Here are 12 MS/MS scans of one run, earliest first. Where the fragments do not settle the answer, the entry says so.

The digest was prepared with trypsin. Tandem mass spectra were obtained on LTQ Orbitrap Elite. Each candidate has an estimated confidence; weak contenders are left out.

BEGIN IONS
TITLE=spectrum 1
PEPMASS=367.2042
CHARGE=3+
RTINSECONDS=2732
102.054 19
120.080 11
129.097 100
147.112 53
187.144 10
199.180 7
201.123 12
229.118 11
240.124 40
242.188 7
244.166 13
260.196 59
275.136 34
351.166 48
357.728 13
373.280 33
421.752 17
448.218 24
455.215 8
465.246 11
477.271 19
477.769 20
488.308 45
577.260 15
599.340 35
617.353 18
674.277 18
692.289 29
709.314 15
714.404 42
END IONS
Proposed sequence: EQKPEDLLK [0.99]
Mass error: -1.2 ppm
Fragment matches:
- y1, 147.112
- y2, 260.196
- y3, 373.280
- y3 2+, 187.144
- y4, 488.308
- y5, 617.353
- y6, 714.404
- y7 2+, 421.752
- y2-H2O, 242.188
- y5-H2O, 599.340
- y8-NH3 2+, 477.271
- b4-H2O, 465.246
- b6-H2O, 709.314
- a1, 102.054
- int DL-CO, 201.123
- int DL, 229.118
- int PEDL, 455.215
- y8-NH3 2+ 13C, 477.769

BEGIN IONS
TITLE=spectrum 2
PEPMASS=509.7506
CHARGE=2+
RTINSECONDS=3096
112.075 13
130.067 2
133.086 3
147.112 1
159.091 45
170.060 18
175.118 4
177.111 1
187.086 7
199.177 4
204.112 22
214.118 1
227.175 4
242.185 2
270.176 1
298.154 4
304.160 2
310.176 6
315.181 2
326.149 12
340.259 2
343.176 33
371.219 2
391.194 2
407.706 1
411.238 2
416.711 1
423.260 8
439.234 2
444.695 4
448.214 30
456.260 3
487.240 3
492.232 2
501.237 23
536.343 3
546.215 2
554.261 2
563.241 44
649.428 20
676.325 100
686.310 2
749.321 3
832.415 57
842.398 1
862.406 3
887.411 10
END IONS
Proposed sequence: WK(+27.99)IDGSER [0.90]
Mass error: -1.3 ppm
Fragment matches:
- y1, 175.118
- y2, 304.160
- y3, 391.194
- y4, 448.214
- y5, 563.241
- y6, 676.325
- y7, 832.415
- y7 2+, 416.711
- b2, 343.176
- b3, 456.260
- y5-NH3, 546.215
- y7-H2O 2+, 407.706
- b2-NH3, 326.149
- b3-NH3, 439.234
- b4-NH3, 554.261
- a2, 315.181
- precursor-NH3 2+, 501.237
- immonium W, 159.091

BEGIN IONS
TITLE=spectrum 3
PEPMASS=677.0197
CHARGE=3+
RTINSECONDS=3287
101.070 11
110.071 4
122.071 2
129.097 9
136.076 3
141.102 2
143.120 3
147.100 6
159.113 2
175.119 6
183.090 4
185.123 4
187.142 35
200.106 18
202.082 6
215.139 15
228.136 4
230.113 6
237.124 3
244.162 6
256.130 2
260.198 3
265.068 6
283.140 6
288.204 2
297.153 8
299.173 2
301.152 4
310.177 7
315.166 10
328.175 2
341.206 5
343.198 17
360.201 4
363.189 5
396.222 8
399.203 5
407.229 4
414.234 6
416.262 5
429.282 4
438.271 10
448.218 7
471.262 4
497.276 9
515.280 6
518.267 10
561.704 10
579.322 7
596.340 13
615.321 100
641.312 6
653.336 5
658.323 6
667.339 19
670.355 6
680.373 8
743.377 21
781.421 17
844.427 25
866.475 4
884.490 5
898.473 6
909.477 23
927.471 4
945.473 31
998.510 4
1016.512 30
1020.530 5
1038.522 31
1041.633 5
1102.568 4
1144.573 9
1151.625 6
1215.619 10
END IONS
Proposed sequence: TIQATVAQAQATTQPSAGQR selected as M+1 [0.99]
Fragment matches:
- y1, 175.119
- y3, 360.201
- y5, 518.267
- y6, 615.321
- y7, 743.377
- y8, 844.427
- y9, 945.473
- y10, 1016.512
- y11, 1144.573
- y12, 1215.619
- b2, 215.139
- b3, 343.198
- b4, 414.234
- b5, 515.280
- b9, 884.490
- y7-H2O 2+, 363.189
- y9-H2O, 927.471
- y10-H2O, 998.510
- b4-H2O, 396.222
- b5-H2O, 497.276
- b6-H2O, 596.340
- b9-H2O, 866.475
- a2, 187.142
- int TQ, 230.113
- int PSA, 256.130
- int QAT-H2O, 283.140
- int VAQ, 299.173
- int QAT, 301.152
- immonium Q, 101.070

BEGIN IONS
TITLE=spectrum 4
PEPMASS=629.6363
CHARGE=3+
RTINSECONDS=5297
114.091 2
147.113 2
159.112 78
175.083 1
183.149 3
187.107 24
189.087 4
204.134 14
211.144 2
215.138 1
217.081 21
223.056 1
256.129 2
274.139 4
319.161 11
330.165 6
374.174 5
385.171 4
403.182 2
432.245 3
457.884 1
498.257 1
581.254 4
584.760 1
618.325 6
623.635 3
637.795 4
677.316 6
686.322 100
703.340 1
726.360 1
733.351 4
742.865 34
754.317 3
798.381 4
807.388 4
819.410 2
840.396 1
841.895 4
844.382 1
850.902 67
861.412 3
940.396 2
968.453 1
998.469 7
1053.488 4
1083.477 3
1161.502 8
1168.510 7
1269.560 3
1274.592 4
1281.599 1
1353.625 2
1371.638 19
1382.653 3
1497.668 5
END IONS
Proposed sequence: VDSTIPFEFMMLVN(+0.98)DK [0.70]
Fragment matches:
- y1, 147.113
- y3 2+, 189.087
- y8, 998.469
- y10, 1274.592
- y10 2+, 637.795
- y11, 1371.638
- y11 2+, 686.322
- y12 2+, 742.865
- b4, 403.182
- y6-NH3, 703.340
- y11-H2O, 1353.625
- y11-H2O 2+, 677.316
- b4-H2O, 385.171
- b5-H2O, 498.257
- a2, 187.107
- a3, 274.139
- precursor-H2O 3+, 623.635
- int IP-CO, 183.149
- int IP, 211.144
- int TI, 215.138
- int PFE, 374.174

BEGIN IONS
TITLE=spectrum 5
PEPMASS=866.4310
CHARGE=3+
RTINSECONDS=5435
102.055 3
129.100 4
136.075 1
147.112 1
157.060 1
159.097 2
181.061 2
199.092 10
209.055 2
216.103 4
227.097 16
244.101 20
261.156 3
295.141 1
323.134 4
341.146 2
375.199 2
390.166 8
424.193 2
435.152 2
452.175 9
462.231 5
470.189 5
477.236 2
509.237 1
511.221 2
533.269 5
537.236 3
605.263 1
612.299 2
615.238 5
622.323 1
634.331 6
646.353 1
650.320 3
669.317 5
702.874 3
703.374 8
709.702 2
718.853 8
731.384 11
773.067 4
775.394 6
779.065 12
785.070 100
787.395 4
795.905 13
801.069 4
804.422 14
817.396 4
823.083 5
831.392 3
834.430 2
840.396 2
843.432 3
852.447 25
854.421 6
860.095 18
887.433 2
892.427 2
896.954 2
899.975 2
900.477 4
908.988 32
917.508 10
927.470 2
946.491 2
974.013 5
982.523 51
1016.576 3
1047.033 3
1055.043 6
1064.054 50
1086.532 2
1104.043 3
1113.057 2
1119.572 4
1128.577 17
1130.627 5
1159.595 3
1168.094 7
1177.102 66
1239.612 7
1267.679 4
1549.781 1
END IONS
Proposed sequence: ENPEYFLLEGHHNVITGLASNNK selected as M+1 [0.99]
Fragment matches:
- y1, 147.112
- y2, 261.156
- y3, 375.199
- y4, 462.231
- y5, 533.269
- y6, 646.353
- y7, 703.374
- y8, 804.422
- y9, 917.508
- y10, 1016.576
- y11, 1130.627
- y12, 1267.679
- y13 2+, 702.874
- y14 2+, 731.384
- y15 2+, 795.905
- y16 2+, 852.447
- y17 2+, 908.988
- y18 2+, 982.523
- y19 2+, 1064.054
- y20 2+, 1128.577
- y21 2+, 1177.102
- y21 3+, 785.070
- y22 3+, 823.083
- b3, 341.146
- b4, 470.189
- b14 2+, 840.396
- y8-NH3, 787.395
- y9-NH3, 900.477
- y17-H2O 2+, 899.975
- y18-NH3 2+, 974.013
- y19-H2O 2+, 1055.043
- y20-H2O 2+, 1119.572
- y21-H2O 2+, 1168.094
- b3-H2O, 323.134
- b4-H2O, 452.175
- b5-H2O, 615.238
- b14-H2O 2+, 831.392
- a1, 102.055
- precursor-H2O 3+, 860.095
- int PEY, 390.166
- int PEYF, 537.236
- int PEYFL, 650.320
- immonium Y, 136.075

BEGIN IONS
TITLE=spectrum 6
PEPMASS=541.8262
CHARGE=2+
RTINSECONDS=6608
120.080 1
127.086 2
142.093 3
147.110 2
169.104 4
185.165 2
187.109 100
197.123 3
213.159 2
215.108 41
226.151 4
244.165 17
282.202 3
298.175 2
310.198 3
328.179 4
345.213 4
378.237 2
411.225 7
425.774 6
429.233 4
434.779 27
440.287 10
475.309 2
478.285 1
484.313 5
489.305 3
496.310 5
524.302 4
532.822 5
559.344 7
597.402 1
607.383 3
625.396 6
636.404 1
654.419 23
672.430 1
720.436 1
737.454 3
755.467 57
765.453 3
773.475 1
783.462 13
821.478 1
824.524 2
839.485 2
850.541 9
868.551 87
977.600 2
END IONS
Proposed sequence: DVLTIT(-18.01)LTPK [0.30]; else DVLTITLT(-18.01)PK [0.05]
These differ only in where the modification sits.
Fragment matches for the first candidate:
- y1, 147.110
- y2, 244.165
- y3, 345.213
- y6, 654.419
- y7, 755.467
- y7 2+, 378.237
- y8, 868.551
- y8 2+, 434.779
- y9 2+, 484.313
- b4, 429.233
- b8, 839.485
- y4-H2O, 440.287
- y6-H2O, 636.404
- y7-H2O, 737.454
- y8-H2O, 850.541
- y8-H2O 2+, 425.774
- y9-H2O 2+, 475.309
- b4-H2O, 411.225
- b5-H2O, 524.302
- b7-H2O, 720.436
- b8-H2O, 821.478
- a2, 187.109
- precursor-H2O 2+, 532.822
- int VL-CO, 185.165
- int VL, 213.159
- int TIT(-18.01), 298.175

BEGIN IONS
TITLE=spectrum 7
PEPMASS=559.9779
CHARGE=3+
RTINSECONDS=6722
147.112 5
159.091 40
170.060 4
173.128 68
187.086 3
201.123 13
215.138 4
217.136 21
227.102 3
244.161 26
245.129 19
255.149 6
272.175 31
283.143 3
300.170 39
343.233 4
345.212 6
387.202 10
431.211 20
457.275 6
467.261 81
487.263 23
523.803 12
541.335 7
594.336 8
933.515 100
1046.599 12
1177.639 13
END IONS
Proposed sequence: SIWLMIPEIHNPVK selected as M+1 [0.99]
Fragment matches:
- y1, 147.112
- y3, 343.233
- y4, 457.275
- y5, 594.336
- y8, 933.515
- y8 2+, 467.261
- y9, 1046.599
- y9 2+, 523.803
- y10, 1177.639
- b2, 201.123
- b3, 387.202
- a2, 173.128
- int LM-CO, 217.136
- int PE, 227.102
- int LM, 245.129
- int IW-CO, 272.175
- int IW, 300.170
- int WLM, 431.211
- immonium W, 159.091

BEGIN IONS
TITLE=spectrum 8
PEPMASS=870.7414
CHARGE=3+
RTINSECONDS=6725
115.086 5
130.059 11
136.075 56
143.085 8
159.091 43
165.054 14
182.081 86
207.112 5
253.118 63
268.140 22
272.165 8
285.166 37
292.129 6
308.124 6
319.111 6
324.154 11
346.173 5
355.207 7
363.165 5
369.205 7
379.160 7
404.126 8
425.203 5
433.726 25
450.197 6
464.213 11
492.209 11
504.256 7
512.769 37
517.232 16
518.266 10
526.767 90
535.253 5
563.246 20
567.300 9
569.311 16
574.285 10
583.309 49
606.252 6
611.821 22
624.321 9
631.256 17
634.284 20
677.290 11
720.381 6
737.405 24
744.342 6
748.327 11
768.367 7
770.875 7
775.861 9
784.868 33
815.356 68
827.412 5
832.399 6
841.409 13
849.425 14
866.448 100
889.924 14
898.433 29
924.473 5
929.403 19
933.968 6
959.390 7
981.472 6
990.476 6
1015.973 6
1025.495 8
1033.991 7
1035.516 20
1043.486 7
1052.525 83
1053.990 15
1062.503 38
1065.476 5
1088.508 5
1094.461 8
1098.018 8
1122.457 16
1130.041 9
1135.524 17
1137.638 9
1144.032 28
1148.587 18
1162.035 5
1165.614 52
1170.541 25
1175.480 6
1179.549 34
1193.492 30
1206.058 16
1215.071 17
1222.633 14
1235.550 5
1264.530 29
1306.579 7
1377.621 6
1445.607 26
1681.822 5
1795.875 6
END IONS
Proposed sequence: no confident match

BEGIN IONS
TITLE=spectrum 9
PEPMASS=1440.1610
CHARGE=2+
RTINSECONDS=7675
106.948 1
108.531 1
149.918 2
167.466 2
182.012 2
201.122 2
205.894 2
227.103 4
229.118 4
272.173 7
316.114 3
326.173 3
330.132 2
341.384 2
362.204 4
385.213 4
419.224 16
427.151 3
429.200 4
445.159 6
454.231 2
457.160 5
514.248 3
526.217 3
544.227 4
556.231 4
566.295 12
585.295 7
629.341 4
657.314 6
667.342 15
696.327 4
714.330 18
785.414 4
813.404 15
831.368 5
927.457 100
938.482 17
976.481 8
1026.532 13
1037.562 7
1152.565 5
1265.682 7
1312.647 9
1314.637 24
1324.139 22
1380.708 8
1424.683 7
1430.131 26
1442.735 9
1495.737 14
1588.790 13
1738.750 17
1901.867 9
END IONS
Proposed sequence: VEAEDVGVYYC(+45.99)AHNLELPYTFGGGTK selected as M+1 [0.90]
Fragment matches:
- y4, 362.204
- y5, 419.224
- y6, 566.295
- y7, 667.342
- y9, 927.457
- b2, 229.118
- b4, 429.200
- b5, 544.227
- y11-NH3, 1152.565
- b5-H2O, 526.217
- a2, 201.122
- int AED, 316.114
- int EAE, 330.132
- int EAED, 445.159

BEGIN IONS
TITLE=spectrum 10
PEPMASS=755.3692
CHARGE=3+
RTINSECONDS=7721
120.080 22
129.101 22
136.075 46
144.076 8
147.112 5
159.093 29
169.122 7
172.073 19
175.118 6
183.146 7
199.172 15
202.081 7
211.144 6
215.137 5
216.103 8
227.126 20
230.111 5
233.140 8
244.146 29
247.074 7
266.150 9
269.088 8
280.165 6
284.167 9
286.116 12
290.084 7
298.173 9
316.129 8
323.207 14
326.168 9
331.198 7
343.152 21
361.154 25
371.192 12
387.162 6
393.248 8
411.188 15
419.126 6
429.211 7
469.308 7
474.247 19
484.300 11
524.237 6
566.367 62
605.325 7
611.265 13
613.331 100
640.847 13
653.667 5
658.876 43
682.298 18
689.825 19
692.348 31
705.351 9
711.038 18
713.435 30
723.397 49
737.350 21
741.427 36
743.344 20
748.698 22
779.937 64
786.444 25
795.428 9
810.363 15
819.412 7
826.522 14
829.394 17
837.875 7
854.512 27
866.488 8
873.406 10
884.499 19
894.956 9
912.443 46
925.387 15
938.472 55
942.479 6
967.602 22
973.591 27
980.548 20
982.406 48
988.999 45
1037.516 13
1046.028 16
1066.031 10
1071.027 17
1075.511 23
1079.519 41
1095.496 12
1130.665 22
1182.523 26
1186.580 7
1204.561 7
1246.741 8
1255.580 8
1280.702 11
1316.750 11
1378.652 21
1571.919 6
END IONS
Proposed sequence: MGQVVEADNLGDEYKGYVFK selected as M+2 [0.35]
Fragment matches:
- y1, 147.112
- y3, 393.248
- y5, 613.331
- y6, 741.427
- y18 2+, 1037.516
- y19 2+, 1066.031
- y1-H2O, 129.101
- precursor-H2O 3+, 748.698
- immonium F, 120.080
- immonium Y, 136.075

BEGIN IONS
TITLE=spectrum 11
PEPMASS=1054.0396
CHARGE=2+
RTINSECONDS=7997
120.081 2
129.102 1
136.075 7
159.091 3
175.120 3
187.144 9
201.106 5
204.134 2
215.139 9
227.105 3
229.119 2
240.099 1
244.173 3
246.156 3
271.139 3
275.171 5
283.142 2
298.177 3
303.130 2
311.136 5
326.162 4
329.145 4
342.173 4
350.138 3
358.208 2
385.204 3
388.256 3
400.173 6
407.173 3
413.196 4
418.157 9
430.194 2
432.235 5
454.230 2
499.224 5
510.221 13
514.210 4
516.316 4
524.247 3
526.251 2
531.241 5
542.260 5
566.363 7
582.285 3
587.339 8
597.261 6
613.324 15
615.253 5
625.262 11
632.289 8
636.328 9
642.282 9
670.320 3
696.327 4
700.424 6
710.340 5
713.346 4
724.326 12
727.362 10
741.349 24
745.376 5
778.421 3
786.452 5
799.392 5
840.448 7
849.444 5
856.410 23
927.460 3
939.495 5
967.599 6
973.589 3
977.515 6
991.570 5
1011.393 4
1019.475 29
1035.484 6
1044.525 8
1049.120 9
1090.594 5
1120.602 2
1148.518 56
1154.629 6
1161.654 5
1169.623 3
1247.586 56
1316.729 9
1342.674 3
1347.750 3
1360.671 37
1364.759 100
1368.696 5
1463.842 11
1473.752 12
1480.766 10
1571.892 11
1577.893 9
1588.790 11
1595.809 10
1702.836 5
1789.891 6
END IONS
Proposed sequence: TLTSIDLIVEYGYGFWAR selected as M+3 [0.90]
Fragment matches:
- y1, 175.120
- y2, 246.156
- y3, 432.235
- y5, 636.328
- y6, 799.392
- y7, 856.410
- y8, 1019.475
- y9, 1148.518
- y10, 1247.586
- y11, 1360.671
- y12, 1473.752
- y13, 1588.790
- b2, 215.139
- y11-H2O, 1342.674
- b3-H2O, 298.177
- b4-H2O, 385.204
- b6-H2O, 613.324
- a2, 187.144
- int EYG, 350.138
- immonium F, 120.081
- immonium Y, 136.075
- immonium W, 159.091

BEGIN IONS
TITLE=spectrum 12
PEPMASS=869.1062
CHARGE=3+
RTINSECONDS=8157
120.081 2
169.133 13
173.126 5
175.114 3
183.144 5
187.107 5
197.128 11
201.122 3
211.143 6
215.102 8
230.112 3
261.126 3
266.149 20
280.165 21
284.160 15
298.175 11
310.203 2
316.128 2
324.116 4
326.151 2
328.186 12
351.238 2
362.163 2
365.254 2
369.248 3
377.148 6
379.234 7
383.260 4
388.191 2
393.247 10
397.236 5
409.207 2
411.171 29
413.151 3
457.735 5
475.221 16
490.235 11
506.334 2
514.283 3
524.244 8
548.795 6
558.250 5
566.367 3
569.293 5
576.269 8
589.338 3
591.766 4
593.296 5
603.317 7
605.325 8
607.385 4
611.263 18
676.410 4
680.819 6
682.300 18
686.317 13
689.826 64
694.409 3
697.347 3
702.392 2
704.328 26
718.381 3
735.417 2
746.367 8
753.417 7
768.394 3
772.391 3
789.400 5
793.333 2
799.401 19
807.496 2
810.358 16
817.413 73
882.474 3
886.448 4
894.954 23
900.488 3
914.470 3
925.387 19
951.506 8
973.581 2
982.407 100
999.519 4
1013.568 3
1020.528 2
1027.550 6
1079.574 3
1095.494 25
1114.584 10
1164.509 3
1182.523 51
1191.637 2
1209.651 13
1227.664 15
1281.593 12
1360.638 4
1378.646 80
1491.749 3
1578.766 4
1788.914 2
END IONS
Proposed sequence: unidentified